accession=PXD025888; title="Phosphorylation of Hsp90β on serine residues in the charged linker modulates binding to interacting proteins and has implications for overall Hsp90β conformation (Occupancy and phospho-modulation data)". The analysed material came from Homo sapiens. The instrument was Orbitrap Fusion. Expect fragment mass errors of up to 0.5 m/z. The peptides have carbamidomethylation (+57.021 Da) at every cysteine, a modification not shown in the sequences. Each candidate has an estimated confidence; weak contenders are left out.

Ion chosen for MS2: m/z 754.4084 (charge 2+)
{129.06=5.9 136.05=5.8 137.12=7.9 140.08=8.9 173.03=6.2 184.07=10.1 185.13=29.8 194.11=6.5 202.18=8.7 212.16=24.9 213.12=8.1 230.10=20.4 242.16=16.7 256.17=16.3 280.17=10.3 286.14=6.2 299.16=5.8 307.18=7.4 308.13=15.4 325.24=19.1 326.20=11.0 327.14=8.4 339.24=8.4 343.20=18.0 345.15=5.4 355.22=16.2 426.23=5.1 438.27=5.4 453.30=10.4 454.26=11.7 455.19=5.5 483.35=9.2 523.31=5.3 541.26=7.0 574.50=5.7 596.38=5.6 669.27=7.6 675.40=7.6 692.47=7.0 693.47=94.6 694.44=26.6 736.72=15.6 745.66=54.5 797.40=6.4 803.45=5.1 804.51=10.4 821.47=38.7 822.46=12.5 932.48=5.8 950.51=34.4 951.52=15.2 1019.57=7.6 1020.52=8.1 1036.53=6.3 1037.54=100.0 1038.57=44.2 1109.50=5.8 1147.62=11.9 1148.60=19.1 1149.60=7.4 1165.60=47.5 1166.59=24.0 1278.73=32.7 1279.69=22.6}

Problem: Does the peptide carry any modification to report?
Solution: Yep: a heavy SILAC label on R13.

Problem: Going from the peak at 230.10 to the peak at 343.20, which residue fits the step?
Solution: Measured gap 113.10 versus residue mass 113.08: a match to leucine or isoleucine (L/I).

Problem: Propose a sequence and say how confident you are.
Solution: QTLQSEQPLQVAR[Label:13C(6)15N(4)] (confidence 99%)

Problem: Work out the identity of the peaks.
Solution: 185.13 y1, 202.18 a2, 212.16 b2-H2O, 230.10 b2, 256.17 y2, 325.24 b3-H2O, 343.20 b3, 355.22 y3, 453.30 b4-H2O, 454.26 b4-NH3, 483.35 y4, 541.26 b5-NH3, 596.38 y5, 669.27 b6-H2O, 675.40 y6-H2O, 693.47 y6, 694.44 y6 isotope, 745.66 prec-H2O 2+, 797.40 b7-H2O, 803.45 y7-H2O, 804.51 y7-NH3, 821.47 y7, 822.46 y7 isotope, 932.48 y8-H2O, 950.51 y8, 951.52 y8 isotope, 1019.57 y9-H2O, 1020.52 y9-NH3, 1037.54 y9, 1038.57 y9 isotope, 1147.62 y10-H2O, 1148.60 y10-NH3, 1149.60 y10-NH3 isotope, 1165.60 y10, 1166.59 y10 isotope, 1278.73 y11, 1279.69 y11 isotope

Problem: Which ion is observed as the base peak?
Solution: The signal at m/z 1037.54 corresponds to y9, namely the last 9 residues (SEQPLQVAR), charge 1+.

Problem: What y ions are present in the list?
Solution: y1, y2, y3, y4, y5, y6, y7, y8, y9, y10 and y11.

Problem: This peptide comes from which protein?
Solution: 26S proteasome regulatory subunit 7 (PSMC2, P35998), residues 85 to 97.

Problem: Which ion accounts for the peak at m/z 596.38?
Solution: For m/z 596.38, the assignment is y5: the last 5 residues (LQVAR), charge 1+.